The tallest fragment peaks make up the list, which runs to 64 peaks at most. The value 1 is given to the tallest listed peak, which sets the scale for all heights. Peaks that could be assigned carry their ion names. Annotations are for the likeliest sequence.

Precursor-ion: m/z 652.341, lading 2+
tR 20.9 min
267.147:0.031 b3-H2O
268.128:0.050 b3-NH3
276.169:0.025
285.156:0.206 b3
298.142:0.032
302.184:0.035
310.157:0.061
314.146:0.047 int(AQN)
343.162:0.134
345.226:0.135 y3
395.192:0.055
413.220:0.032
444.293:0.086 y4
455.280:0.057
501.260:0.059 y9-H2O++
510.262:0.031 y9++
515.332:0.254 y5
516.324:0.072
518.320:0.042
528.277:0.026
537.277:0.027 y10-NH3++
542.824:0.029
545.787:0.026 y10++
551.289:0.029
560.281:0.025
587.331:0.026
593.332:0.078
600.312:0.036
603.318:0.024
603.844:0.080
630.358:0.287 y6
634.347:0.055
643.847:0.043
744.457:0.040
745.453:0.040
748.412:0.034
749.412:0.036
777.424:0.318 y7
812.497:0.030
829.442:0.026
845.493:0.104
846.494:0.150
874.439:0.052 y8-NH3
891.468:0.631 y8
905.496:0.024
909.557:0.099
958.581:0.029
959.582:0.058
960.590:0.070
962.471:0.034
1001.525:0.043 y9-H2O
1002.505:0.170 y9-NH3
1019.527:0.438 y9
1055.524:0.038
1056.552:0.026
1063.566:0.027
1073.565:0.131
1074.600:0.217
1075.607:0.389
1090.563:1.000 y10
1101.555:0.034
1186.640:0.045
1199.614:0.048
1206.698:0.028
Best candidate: NVAQNFDAVVAR [confident]
Molecular formula: C56H90N18O18 | Explained intensity: 59% | Bonds covered: 8 of 11 | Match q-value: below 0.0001 | From protein: Serine--tRNA ligase (serS, Q1DAZ4) | Organism: Myxococcus xanthus | Neutral mass: 1302.667 Da | Residues whose order the peaks leave open: N1-V2, V10-R12

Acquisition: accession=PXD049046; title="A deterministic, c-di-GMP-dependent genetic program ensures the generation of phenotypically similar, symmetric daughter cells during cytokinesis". Species sampled: Myxococcus xanthus. The sample: material: cells; treatment: biotin 100 µM and cephalexin 35 µg/ml; time: 4 h; medium: 1% CTT liquid medium; extract: streptavidin enrichment of biotinylated proteins, on-bead tryptic digest. Peptides were generated by digestion with trypsin. Peptides were fragmented with HCD and the spectra were recorded on Orbitrap Exploris 480.